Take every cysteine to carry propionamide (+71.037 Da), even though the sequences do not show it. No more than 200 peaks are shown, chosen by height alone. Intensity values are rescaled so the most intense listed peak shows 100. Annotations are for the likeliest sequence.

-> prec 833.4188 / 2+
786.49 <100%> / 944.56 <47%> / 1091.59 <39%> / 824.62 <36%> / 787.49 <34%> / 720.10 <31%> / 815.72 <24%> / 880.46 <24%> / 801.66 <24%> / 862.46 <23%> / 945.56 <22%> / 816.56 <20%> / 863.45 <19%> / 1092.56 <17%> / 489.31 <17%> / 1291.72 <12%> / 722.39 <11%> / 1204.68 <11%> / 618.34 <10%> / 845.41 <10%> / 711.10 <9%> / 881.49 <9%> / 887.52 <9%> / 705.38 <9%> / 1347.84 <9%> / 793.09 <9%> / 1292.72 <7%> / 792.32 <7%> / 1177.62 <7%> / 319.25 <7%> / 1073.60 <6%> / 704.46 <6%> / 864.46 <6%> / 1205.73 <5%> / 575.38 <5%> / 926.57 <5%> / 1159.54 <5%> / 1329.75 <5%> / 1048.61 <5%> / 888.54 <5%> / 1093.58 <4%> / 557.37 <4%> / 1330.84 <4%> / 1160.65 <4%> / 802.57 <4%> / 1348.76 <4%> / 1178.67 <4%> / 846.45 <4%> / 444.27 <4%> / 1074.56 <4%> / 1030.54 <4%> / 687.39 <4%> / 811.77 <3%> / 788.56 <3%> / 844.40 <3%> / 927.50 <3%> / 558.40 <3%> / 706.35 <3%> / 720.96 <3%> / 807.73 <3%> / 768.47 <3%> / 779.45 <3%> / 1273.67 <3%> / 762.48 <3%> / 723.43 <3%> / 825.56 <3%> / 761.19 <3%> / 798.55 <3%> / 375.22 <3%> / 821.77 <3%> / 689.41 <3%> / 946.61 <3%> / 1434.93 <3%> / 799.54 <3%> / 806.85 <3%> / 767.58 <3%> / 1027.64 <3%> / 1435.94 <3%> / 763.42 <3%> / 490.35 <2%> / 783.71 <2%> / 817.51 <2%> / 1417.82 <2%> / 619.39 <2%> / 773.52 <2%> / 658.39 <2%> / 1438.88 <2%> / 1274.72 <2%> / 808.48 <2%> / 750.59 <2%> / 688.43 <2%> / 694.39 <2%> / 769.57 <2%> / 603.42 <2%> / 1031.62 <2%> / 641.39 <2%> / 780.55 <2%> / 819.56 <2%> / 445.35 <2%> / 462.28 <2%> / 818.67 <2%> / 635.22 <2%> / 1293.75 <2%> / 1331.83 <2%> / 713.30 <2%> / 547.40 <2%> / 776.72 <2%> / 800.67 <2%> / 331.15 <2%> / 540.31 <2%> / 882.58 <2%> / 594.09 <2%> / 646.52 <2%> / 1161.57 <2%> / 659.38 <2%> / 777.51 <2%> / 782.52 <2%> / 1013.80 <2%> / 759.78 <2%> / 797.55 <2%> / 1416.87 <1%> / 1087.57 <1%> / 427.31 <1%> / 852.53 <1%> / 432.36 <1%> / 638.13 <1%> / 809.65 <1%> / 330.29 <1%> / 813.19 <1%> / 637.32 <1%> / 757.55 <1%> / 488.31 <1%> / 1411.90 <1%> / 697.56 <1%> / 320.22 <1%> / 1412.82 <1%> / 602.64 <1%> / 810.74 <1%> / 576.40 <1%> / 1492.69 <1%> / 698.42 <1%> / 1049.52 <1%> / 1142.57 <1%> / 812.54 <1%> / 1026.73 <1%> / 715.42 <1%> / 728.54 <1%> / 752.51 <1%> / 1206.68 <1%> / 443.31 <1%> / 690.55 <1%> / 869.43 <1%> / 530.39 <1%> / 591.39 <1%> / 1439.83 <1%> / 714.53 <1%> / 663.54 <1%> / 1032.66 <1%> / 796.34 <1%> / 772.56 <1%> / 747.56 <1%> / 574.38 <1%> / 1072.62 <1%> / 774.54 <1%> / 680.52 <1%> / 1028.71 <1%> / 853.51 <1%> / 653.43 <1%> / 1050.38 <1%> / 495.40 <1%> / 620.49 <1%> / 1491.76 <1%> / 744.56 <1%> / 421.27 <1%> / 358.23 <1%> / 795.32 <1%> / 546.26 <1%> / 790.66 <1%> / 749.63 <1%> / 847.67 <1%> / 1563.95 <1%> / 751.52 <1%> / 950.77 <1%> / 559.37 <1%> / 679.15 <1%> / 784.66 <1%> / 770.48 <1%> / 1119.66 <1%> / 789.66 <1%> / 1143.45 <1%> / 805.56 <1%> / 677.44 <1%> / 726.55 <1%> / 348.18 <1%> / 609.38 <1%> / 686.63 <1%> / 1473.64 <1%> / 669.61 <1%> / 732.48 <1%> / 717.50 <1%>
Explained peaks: 319.25 y3 | 489.31 y5 | 618.34 y6 | 689.41 y7 | 786.49 y8 | 887.52 y9 | 944.56 y10 | 1091.59 y11 | 1204.68 y12 | 1291.72 y13 | 720.10 y14++ | 375.22 b3 | 575.38 b5 | 722.39 b6 | 779.45 b7 | 880.46 b8 | 1048.61 b10 | 1177.62 b11 | 1347.84 b13 | 768.47 y8-H2O | 926.57 y10-H2O | 1073.60 y11-H2O | 1273.67 y13-H2O | 711.10 y14-H2O++ | 557.37 b5-H2O | 704.46 b6-H2O | 705.38 b6-NH3 | 762.48 b7-NH3 | 862.46 b8-H2O | 1030.54 b10-H2O | 1159.54 b11-H2O | 1329.75 b13-H2O | 1417.82 b14-NH3 | 694.39 a6 | 824.62 precursor-H2O++ | 490.35 y5 iso1 | 576.40 b5 iso1 | 619.39 y6 iso1 | 690.55 y7 iso1 | 706.35 b6-NH3 iso1 | 723.43 b6 iso1 | 787.49 y8 iso1 | 881.49 b8 iso1 | 888.54 y9 iso1 | 945.56 y10 iso1 | 1049.52 b10 iso1 | 1092.56 y11 iso1 | 1178.67 b11 iso1 | 1205.73 y12 iso1 | 1292.72 y13 iso1 | 1348.76 b13 iso1
Peptide call: LNFSLM[Oxidation]GTPAEGLSGR [99%]
Formula: C71H116N20O24S
Calculated mass: 1664.8192 Da
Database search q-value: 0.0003
Precursor neutral mass: 1664.823 Da

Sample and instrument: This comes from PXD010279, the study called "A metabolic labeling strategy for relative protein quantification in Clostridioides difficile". This sample is of Clostridioides difficile 630 origin. The study establishes 15N metabolic labeling for relative protein quantification in Clostridioides difficile 630Δerm. Cytosolic proteomes of cells grown in complex medium (BHI) and two minimal media (CDMM, CDCM), harvested in late exponential and early stationary phase in biological triplicates, were spiked with a 15N-labelled heavy standard and compared with label-free quantification (NSAF, LFQ). Sample details: strain: 630Δerm; material: cells; extract: cytosolic protein fraction; medium: brain heart infusion (BHI) complex medium; time: late exponential phase; internal standard: 15N-labelled cells grown on 15N-CDCM. Cleavage enzyme: trypsin. Fragment spectra were generated by CID and measured on LTQ Orbitrap Velos. Low-resolution MS/MS; allow 0.5 m/z on fragment masses.